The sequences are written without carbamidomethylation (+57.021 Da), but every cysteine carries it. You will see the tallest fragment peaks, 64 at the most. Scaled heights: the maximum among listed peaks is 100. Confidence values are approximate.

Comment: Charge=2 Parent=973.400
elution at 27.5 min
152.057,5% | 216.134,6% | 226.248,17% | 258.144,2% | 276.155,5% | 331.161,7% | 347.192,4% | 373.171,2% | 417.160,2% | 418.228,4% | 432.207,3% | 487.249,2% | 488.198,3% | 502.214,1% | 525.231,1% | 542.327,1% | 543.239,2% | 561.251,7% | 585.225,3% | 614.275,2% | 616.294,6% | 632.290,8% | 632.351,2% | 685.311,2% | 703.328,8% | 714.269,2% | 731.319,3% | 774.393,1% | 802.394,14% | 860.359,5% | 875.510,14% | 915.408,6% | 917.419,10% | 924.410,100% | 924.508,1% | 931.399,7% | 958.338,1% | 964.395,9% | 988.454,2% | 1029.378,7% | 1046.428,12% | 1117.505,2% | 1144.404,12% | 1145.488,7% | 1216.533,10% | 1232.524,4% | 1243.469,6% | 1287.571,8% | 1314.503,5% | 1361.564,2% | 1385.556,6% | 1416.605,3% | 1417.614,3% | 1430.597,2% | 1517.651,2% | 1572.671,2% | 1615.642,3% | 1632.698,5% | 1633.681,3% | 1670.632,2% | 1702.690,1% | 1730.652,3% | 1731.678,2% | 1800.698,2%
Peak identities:
216.134,b2
258.144,y2-H2O
276.155,y2
331.161,b3
347.192,y3
373.171,int(TEAA)
417.160,int(DTEA)
418.228,y4
432.207,b4
487.249,y5-H3PO4
543.239,b5-H2O
561.251,b5
585.225,y5
614.275,b6-H2O
616.294,y6-H3PO4
632.290,b6
685.311,b7-H2O
703.328,b7
714.269,y6
731.319,y7-H3PO4
774.393,a8
802.394,b8
860.359,y8-H3PO4
917.419,b9
924.410,parent-H3PO4++
931.399,y9-H3PO4
958.338,y8
964.395,parent-H2O++
988.454,b10
1029.378,y9
1046.428,y10-H3PO4
1117.505,b11
1144.404,y10
1145.488,y11-H3PO4
1216.533,y12-H3PO4
1232.524,b12
1243.469,y11
1287.571,y13-H3PO4
1314.503,y12
1361.564,b13
1385.556,y13
1416.605,y14-H3PO4
1417.614,y14-H3PO4 isotope
1430.597,b14-H3PO4
1517.651,y15-H3PO4
1572.671,b16-H3PO4
1615.642,y15
1632.698,y16-H3PO4
1670.632,b16
1730.652,y16
Suggested sequence: SKDTEAAVDAEDES(+79.97)AAEK (very high, 99%)
Modifications: phosphorylation on S14
Formula: C74H121N20O39P
Intensity explained: 85%
Cleavages seen: 15 of 17
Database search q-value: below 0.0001
Neutral mass: 1944.785 Da

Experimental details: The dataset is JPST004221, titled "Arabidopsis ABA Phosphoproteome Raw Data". The biological source of the sample is Arabidopsis thaliana. Phosphopeptides enriched by HAMMOC (hydroxy acid-modified metal oxide chromatography); label-free quantification by data-dependent acquisition on a Q Exactive. Sample details: strain: Col-0; genotype: wild type; material: root; treatment: abscisic acid (ABA); dose: 50 µM; time: 0 min; extract: phosphopeptide enrichment (HAMMOC). The protease here was trypsin. The fragmentation method was HCD, and the measurements were made on Q Exactive.